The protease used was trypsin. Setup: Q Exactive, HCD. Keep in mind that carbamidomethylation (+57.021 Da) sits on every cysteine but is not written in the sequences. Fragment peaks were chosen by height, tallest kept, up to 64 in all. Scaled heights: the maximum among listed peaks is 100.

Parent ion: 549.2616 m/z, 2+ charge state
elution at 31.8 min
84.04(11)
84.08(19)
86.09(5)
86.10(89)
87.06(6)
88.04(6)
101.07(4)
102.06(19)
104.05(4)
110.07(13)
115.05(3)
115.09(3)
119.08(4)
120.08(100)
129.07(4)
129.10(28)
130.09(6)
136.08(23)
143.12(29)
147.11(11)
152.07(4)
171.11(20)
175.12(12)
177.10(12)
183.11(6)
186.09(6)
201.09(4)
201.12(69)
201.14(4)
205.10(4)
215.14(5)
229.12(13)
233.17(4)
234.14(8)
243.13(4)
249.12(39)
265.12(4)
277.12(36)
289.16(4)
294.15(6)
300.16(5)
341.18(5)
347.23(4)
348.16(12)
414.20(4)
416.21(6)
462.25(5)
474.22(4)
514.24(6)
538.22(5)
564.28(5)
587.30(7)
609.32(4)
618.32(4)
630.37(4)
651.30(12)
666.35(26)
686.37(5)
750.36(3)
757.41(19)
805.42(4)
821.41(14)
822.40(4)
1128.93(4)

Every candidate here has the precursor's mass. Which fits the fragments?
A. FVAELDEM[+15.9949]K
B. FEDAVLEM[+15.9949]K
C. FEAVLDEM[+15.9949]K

C (FEAVLDEM[+15.9949]K).

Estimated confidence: good, 90%
Peak assignments: y1 = 147.11 | y2 = 294.15 | y4 = 538.22 | y5 = 651.30 | y6 = 750.36 | y7 = 821.41 | b2 = 277.12 | b3 = 348.16 | y1-H2O = 129.10 | y1-NH3 = 130.09 | y4-CH4SO = 474.22 | y5-CH4SO = 587.30 | y6-CH4SO = 686.37 | y7-CH4SO = 757.41 | a2 = 249.12 | internal AV-CO = 143.12 | internal AV = 171.11 | internal EA = 201.09 | internal LD-CO = 201.12 | internal LD = 229.12 | internal EAV = 300.16 | imm. E-H2O = 84.04 | imm. K-NH3 = 84.08 | imm. L/I = 86.10 | imm. D = 88.04 | imm. E = 102.06 | imm. M = 104.05 | imm. F = 120.08